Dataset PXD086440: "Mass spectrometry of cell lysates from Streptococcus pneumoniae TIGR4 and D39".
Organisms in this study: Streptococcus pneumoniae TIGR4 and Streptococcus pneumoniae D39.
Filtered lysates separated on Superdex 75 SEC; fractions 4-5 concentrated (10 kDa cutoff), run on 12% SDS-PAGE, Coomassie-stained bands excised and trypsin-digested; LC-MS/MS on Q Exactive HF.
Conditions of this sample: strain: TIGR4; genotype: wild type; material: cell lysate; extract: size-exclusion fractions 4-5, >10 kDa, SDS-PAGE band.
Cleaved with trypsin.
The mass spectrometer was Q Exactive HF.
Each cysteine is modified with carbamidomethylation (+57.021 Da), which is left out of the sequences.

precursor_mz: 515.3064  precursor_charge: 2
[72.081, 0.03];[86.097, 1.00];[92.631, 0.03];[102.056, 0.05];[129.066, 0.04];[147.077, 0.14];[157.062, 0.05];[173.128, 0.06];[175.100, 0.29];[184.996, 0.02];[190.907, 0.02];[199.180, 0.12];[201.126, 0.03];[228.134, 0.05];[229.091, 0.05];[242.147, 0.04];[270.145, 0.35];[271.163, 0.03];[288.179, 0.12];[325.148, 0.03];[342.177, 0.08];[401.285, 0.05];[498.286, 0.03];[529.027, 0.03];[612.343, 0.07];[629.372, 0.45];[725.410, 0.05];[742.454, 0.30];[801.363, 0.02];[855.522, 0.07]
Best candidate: SSLLNNLLR (0.45) or SSILNNLLR (0.45)
Ion assignments, assuming the first:
[72.081, 0.03] unknown;[86.097, 1.00] immonium L/I;[92.631, 0.03] unknown;[102.056, 0.05] unknown;[129.066, 0.04] unknown;[147.077, 0.14] a2;[157.062, 0.05] b2-H2O;[173.128, 0.06] unknown;[175.100, 0.29] unknown;[184.996, 0.02] unknown;[190.907, 0.02] unknown;[199.180, 0.12] unknown;[201.126, 0.03] unknown;[228.134, 0.05] internal LN;[229.091, 0.05] internal NN;[242.147, 0.04] unknown;[270.145, 0.35] b3-H2O;[271.163, 0.03] unknown;[288.179, 0.12] unknown;[325.148, 0.03] unknown;[342.177, 0.08] internal LNN;[401.285, 0.05] y3;[498.286, 0.03] unknown;[529.027, 0.03] unknown;[612.343, 0.07] y5-NH3;[629.372, 0.45] y5;[725.410, 0.05] unknown;[742.454, 0.30] y6;[801.363, 0.02] unknown;[855.522, 0.07] unknown